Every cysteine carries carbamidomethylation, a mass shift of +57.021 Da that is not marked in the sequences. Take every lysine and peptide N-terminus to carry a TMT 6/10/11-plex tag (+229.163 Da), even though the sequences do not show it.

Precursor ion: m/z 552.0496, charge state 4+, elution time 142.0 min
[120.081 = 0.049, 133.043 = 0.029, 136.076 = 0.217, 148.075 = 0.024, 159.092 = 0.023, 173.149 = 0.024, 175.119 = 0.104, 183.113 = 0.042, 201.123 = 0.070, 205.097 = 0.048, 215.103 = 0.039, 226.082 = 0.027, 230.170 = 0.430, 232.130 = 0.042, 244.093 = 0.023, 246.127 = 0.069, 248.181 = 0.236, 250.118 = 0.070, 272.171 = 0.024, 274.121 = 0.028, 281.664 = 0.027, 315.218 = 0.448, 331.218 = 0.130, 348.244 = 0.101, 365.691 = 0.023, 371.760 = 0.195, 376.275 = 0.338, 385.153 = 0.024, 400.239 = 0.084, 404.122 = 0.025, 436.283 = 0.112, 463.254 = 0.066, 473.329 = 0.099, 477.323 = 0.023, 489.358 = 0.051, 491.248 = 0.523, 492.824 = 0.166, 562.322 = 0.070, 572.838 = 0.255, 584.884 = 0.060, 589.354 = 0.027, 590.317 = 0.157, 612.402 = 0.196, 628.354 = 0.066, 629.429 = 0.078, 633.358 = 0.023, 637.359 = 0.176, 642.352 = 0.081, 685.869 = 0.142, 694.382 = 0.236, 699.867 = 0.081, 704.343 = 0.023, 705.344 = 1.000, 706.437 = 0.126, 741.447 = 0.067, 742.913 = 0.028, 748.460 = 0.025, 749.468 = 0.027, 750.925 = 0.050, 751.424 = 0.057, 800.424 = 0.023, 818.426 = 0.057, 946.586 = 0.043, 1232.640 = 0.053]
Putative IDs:
- TCVDINECLLEPRK, 99%
Chemical formula: C88[13C]8H163N23[15N]2O29S2
Calculated mass: 2204.1699 Da
Bonds covered: 11 of 13
Species: Homo sapiens
Observed mass: 2204.169 Da
Explained peaks: 376.275 (y1 +K), 629.429 (y3 +PR), 315.218 (y3^2), 436.283 (y5^2 +LE), 492.824 (y6^2 +L), 572.838 (y7^2 +C), 637.359 (y8^2 +E), 694.382 (y9^2 +N), 463.254 (y9^3), 750.925 (y10^2 +I), 331.218 (b1 +T), 491.248 (b2 +C), 590.317 (b3 +V), 705.344 (b4 +D), 818.426 (b5 +I), 612.402 (y3-NH3), 741.447 (y4-NH3), 628.354 (y8-H2O^2), 685.869 (y9-NH3^2), 800.424 (b5-H2O), 562.322 (a3), 215.103 (internal-VD), 226.082 (internal-NE-H2O), 244.093 (internal-NE), 246.127 (internal-CL-CO), 274.121 (internal-CL), 404.122 (internal-NEC), 133.043 (imm. C(cam)), 230.170 (tag ion), 751.424 (y10^2 isotope)

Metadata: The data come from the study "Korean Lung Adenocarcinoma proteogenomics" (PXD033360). The sample material stems from Homo sapiens. enzyme=trypsin. Recorded with HCD fragmentation (instrument: Q Exactive).